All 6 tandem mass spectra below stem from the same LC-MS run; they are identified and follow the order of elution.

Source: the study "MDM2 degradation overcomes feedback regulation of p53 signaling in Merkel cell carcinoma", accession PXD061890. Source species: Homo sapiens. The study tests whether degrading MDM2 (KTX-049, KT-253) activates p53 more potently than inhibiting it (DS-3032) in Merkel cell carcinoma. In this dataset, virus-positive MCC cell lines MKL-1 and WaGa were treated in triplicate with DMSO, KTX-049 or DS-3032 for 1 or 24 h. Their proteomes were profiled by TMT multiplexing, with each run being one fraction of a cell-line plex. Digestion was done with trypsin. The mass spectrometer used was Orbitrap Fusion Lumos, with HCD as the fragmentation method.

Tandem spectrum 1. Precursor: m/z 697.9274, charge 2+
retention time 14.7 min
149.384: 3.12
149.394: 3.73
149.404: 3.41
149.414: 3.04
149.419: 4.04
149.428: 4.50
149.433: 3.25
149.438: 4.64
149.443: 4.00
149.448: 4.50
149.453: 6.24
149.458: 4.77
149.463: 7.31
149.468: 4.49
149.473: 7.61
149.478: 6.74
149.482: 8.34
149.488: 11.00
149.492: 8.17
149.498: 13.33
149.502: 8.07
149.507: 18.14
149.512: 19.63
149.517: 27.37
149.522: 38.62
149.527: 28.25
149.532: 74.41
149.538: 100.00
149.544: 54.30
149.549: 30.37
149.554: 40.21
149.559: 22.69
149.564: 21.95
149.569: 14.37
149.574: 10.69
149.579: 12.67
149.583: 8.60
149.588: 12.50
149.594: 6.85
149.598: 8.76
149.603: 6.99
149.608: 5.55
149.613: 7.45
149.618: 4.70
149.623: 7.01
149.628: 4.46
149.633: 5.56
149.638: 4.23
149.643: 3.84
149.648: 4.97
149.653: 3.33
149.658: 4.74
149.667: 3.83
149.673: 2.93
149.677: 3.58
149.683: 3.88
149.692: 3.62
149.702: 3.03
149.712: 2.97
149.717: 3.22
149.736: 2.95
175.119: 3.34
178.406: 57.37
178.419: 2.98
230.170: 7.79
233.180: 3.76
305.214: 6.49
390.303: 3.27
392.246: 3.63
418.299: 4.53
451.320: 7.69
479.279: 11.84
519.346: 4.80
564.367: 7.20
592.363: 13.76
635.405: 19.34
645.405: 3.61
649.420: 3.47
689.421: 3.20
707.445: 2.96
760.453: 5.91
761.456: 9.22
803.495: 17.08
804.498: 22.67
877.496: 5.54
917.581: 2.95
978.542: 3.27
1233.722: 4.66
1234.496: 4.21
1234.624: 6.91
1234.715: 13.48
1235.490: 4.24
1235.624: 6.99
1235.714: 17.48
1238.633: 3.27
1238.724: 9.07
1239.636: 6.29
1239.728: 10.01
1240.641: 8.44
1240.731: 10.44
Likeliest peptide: [+304.2071]-SSLPAPSK[+304.2071] (good, 90%)
Protein: AF4/FMR2 family member 1 (AFF1, P51825)
Annotation: {"305.214": "whole tag", "392.246": "b1", "451.320": "y1", "479.279": "b2", "564.367": "a3", "592.363": "b3", "635.405": "y3", "689.421": "b4", "760.453": "b5", "803.495": "y5"}

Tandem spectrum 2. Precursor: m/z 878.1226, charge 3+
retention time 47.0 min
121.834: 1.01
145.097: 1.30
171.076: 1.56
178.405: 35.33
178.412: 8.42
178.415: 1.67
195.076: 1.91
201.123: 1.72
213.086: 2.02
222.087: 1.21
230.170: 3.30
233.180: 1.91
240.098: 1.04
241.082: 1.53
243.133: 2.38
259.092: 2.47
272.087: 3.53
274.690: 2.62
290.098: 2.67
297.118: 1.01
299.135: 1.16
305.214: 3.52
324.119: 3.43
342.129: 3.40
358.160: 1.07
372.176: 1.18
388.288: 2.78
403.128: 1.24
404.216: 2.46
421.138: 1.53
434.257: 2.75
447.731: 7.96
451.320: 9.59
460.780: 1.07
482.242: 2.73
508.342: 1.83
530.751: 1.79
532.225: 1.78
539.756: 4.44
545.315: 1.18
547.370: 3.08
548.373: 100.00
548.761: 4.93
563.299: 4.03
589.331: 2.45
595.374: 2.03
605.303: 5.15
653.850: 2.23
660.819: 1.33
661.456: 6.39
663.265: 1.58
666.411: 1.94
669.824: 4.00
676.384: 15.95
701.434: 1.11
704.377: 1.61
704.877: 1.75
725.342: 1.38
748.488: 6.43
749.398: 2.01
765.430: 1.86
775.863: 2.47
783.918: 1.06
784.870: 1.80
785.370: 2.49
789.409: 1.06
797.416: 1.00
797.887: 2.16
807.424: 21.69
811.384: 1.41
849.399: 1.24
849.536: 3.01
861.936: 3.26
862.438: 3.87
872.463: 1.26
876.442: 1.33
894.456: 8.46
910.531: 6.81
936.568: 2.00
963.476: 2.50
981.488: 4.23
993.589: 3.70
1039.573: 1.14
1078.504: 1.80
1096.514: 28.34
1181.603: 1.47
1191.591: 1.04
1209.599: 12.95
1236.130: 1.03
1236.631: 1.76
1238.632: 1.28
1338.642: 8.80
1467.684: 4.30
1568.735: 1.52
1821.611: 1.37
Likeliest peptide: [+304.2071]-EELMSSDLEETAGSTSIPK[+304.2071] (firm, 99%)
Protein: Nucleolar protein 56 (NOP56, O00567)
Annotation: {"201.123": "int. SI", "241.082": "int. EE-H2O", "243.133": "int. EL", "259.092": "int. EE", "272.087": "int. SSD-H2O", "274.690": "y2(2+)", "290.098": "int. SSD", "305.214": "whole tag", "358.160": "int. DLE", "372.176": "int. LEE", "421.138": "int. MSSD", "434.257": "b1", "451.320": "y1", "548.373": "y2", "563.299": "b2", "661.456": "y3", "676.384": "b3", "748.488": "y4", "789.409": "b4-H2O", "807.424": "b4", "849.536": "y5", "876.442": "b5-H2O", "894.456": "b5", "936.568": "y6", "963.476": "b6-H2O", "981.488": "b6", "993.589": "y7", "1078.504": "b7-H2O", "1096.514": "b7", "1181.603": "a8", "1191.591": "b8-H2O", "1209.599": "b8", "1338.642": "b9", "1467.684": "b10", "1568.735": "b11"}

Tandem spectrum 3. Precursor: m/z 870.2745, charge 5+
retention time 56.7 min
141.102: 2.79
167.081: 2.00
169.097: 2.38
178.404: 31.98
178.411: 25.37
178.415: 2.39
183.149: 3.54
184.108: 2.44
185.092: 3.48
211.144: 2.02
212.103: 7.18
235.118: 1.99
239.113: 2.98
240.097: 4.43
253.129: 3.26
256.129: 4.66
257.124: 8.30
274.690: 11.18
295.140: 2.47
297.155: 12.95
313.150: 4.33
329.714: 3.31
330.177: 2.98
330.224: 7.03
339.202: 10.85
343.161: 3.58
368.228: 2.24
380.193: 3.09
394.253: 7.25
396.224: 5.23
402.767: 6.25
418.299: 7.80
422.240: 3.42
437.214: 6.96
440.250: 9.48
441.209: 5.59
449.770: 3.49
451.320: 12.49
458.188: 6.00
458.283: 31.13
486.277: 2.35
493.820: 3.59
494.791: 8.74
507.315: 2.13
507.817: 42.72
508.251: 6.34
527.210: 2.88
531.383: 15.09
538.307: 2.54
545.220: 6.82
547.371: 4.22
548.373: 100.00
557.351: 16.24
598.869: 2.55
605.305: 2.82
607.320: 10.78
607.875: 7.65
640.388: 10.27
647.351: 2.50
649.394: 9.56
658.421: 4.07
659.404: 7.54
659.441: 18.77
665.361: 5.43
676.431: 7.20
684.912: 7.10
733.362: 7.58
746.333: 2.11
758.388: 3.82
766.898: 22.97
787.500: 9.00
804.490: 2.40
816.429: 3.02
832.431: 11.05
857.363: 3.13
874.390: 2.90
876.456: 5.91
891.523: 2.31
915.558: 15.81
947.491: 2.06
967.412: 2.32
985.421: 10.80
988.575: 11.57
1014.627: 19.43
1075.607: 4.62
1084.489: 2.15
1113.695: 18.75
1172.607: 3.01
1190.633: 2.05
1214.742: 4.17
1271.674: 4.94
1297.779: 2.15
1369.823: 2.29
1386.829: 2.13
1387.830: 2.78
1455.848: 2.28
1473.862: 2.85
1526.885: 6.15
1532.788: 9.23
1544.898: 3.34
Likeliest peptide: [+304.2071]-LIQQQVVTTASAPLQTPGAPNPAQVPASSDSPSQQPK[+304.2071] (firm, 99%)
Protein: E1A-binding protein p400 (EP400, Q96L91)
Annotation: {"141.102": "int. AP-CO", "167.081": "int. SP-H2O", "169.097": "int. AP", "183.149": "int. PL-CO", "184.108": "int. PN-CO", "185.092": "int. SP", "211.144": "int. PL", "212.103": "int. PN", "256.129": "int. SAP", "257.124": "int. QQ", "274.690": "y2(2+)", "295.140": "int. PSQ-H2O", "297.155": "int. PAQ", "313.150": "int. PSQ", "339.202": "int. PLQ", "343.161": "int. PASS", "380.193": "int. APNP", "396.224": "int. PAQV", "418.299": "b1", "437.214": "int. PGAPN", "440.250": "int. PLQT", "441.209": "int. PSQQ", "451.320": "y1", "458.188": "int. PASSD", "486.277": "y6-NH3(2+)", "494.791": "y6(2+)", "508.251": "int. PNPAQ", "531.383": "b2", "538.307": "y7(2+)", "545.220": "int. PASSDS", "548.373": "y2", "607.320": "int. PNPAQV", "658.421": "y3-H2O", "659.404": "y3-NH3", "659.441": "b3", "676.431": "y3", "758.388": "y12-NH3(2+)", "766.898": "y12(2+)", "787.500": "b4", "804.490": "y4", "816.429": "y13(2+)", "891.523": "y5", "915.558": "b5", "988.575": "y6", "1014.627": "b6", "1075.607": "y7", "1113.695": "b7", "1190.633": "y8", "1214.742": "b8", "1297.779": "b9-H2O", "1386.829": "b10", "1387.830": "b10+i", "1455.848": "b11-H2O", "1473.862": "b11", "1526.885": "b12-H2O", "1532.788": "y12", "1544.898": "b12"}

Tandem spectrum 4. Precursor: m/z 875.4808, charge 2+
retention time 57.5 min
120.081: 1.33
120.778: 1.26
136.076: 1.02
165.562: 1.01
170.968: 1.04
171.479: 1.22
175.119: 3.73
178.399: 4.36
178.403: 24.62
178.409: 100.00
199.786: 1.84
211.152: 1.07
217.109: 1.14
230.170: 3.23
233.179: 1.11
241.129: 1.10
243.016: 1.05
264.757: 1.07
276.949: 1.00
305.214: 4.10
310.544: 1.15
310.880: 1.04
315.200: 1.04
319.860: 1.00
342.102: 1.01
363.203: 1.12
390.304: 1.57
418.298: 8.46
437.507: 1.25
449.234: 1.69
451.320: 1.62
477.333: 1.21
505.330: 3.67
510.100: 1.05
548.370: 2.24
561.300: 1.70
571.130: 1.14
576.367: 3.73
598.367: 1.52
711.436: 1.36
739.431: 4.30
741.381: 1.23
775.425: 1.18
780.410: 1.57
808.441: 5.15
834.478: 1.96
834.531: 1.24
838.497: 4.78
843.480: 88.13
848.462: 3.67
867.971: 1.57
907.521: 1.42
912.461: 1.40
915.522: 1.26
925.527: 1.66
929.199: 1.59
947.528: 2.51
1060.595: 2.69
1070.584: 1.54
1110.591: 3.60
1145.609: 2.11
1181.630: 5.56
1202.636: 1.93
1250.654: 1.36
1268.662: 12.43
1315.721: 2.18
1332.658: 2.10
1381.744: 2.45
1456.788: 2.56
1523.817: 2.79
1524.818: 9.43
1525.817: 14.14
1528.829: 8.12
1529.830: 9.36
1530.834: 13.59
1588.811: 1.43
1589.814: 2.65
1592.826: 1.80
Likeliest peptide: [+304.2071]-LSAYVSYGGLLM[+15.9949]R (good, 90%)
Protein: DNA-directed RNA polymerases I, II, and III subunit RPABC3 (POLR2H, P52434)
Annotation: {"136.076": "imm. Y", "175.119": "y1", "305.214": "whole tag", "390.304": "a1", "418.298": "b1", "477.333": "a2", "505.330": "b2", "548.370": "a3", "576.367": "b3", "598.367": "y6-CH4SO", "711.436": "a4", "739.431": "b4", "838.497": "b5", "843.480": "prec-CH4SO(2+)", "848.462": "y8-CH4SO", "907.521": "b6-H2O", "912.461": "y8", "925.527": "b6", "947.528": "y9-CH4SO", "1070.584": "b7-H2O", "1110.591": "y10-CH4SO", "1145.609": "b8", "1181.630": "y11-CH4SO", "1202.636": "b9", "1268.662": "y12-CH4SO", "1315.721": "b10", "1332.658": "y12"}

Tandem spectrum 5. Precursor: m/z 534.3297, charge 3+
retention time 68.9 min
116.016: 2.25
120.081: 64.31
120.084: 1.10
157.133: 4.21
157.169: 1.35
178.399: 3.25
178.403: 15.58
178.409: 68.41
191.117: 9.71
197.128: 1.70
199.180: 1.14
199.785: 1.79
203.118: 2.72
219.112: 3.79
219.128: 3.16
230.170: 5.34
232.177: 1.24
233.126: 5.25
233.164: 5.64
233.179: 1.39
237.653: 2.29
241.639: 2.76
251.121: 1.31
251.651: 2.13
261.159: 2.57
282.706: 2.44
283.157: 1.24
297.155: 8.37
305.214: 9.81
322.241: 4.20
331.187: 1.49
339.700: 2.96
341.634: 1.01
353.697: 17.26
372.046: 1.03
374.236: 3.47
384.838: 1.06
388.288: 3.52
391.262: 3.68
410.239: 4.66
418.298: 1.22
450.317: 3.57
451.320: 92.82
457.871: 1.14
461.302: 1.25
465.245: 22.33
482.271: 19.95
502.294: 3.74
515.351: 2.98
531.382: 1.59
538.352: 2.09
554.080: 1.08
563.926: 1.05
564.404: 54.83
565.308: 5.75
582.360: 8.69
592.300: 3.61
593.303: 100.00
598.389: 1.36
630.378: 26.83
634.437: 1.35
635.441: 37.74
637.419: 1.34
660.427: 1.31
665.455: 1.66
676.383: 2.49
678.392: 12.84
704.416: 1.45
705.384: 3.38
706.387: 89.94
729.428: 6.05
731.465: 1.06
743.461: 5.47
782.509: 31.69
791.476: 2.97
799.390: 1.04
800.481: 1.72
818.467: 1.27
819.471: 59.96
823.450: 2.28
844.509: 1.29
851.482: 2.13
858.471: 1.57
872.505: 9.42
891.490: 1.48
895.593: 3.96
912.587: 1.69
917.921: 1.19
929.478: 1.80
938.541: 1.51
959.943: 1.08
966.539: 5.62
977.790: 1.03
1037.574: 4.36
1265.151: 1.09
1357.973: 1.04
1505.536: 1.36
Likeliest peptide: [+304.2071]-C[+57.0215]QLLFALK[+304.2071] (firm, 99%)
Protein: Tudor-interacting repair regulator protein (NUDT16L1, Q9BRJ7)
Annotation: {"120.081": "imm. F", "191.117": "int. FA-CO", "219.112": "int. FA", "233.164": "int. LF-CO", "261.159": "int. LF", "282.706": "y2(2+)", "305.214": "whole tag", "451.320": "y1", "465.245": "b1", "564.404": "y2", "565.308": "a2", "593.303": "b2", "635.441": "y3", "678.392": "a3", "706.387": "b3", "782.509": "y4", "791.476": "a4", "819.471": "b4", "895.593": "y5", "938.541": "a5", "966.539": "b5", "1037.574": "b6"}

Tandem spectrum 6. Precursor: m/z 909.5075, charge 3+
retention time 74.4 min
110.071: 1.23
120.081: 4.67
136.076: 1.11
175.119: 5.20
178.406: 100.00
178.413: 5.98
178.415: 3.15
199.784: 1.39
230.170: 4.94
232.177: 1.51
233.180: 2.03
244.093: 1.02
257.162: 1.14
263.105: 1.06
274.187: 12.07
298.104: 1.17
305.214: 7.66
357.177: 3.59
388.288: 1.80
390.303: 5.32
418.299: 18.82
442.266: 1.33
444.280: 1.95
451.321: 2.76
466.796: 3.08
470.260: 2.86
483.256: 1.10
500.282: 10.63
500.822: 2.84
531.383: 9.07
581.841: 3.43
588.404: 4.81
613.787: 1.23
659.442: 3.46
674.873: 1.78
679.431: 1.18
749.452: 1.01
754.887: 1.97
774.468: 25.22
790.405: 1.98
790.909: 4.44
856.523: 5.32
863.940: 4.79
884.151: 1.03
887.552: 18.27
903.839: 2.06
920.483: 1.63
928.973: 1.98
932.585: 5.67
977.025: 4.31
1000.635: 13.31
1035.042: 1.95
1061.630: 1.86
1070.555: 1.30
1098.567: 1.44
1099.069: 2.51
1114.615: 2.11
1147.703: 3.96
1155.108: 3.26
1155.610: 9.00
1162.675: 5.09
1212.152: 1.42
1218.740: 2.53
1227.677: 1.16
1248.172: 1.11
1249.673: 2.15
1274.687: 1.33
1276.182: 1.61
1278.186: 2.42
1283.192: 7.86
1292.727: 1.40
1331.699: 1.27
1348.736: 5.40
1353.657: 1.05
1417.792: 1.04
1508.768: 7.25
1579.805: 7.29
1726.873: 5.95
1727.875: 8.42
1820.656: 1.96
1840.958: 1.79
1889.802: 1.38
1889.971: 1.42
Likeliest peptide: [+304.2071]-ILGADLIFAC[+57.0215]GETEK[+304.2071]PEVR (firm, 99%)
Protein: Microtubule-actin cross-linking factor 1, isoforms 6/7 (MACF1, O94854)
Annotation: {"120.081": "imm. F", "175.119": "y1", "244.093": "int. GAD", "257.162": "y2-NH3", "274.187": "y2", "305.214": "whole tag", "357.177": "int. LGAD", "390.303": "a1", "418.299": "b1", "466.796": "y5(2+)", "483.256": "y4-NH3", "500.282": "y4", "531.383": "b2", "581.841": "y7(2+)", "588.404": "b3", "659.442": "b4", "674.873": "y9(2+)", "754.887": "y10(2+)", "774.468": "b5", "790.405": "y11(2+)", "863.940": "y12(2+)", "887.552": "b6", "920.483": "y13(2+)", "932.585": "y5", "977.025": "y14(2+)", "1000.635": "b7", "1061.630": "y6", "1098.567": "y17(2+)", "1099.069": "y17(2+)+i", "1147.703": "b8", "1155.108": "y18(2+)", "1162.675": "y7", "1218.740": "b9", "1274.687": "y8-NH3", "1348.736": "y9", "1417.792": "b11-H2O", "1508.768": "y10", "1579.805": "y11", "1726.873": "y12", "1727.875": "y12+i"}